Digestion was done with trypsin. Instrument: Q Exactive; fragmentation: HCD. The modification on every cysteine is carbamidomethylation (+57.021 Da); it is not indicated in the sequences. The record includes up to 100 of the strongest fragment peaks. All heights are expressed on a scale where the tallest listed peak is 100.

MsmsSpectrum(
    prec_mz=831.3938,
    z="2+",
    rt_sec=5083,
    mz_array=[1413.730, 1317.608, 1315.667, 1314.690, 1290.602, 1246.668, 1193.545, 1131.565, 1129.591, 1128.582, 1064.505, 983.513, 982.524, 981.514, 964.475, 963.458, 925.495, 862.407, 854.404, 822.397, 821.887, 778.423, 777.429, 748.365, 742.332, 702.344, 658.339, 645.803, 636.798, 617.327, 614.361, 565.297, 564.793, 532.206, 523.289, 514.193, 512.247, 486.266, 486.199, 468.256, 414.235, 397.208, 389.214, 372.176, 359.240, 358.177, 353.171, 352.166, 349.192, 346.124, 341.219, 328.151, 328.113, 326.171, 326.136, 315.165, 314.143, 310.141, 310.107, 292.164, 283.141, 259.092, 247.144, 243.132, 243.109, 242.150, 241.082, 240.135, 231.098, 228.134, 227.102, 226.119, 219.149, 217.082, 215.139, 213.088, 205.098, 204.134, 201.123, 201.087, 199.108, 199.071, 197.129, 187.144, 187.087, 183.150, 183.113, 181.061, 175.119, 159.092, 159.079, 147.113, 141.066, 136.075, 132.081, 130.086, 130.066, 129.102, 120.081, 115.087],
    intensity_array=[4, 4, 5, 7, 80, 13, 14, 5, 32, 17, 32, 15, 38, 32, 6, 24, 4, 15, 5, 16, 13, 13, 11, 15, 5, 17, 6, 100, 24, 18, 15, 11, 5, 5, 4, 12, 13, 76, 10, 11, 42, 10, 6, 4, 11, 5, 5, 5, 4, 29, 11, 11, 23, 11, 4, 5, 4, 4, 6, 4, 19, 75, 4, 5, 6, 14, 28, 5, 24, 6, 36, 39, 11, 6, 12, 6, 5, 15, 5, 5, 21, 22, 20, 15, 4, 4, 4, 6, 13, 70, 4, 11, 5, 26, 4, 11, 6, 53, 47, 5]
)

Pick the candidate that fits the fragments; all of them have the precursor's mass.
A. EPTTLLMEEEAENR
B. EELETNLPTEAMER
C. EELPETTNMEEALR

C, that is, EELPETTNMEEALR. Per candidate, the matched b and y ions number 3 for A, 6 for B and 13 for C.

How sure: 90%
Peaks accounted for: y1+ at 175.119 | a2+ at 231.098 | b2-H2O+ at 241.082 | b2+ at 259.092 | int. PET-H2O at 310.141 | int. PET at 328.151 | y3+ at 359.240 | b3+ at 372.176 | y5+ at 617.327 | y11-H2O++ at 636.798 | y11++ at 645.803 | y12++ at 702.344 | y6+ at 748.365 | y7+ at 862.407 | y8+ at 963.458 | y9+ at 1064.505 | y10+ at 1193.545 | y11+ at 1290.602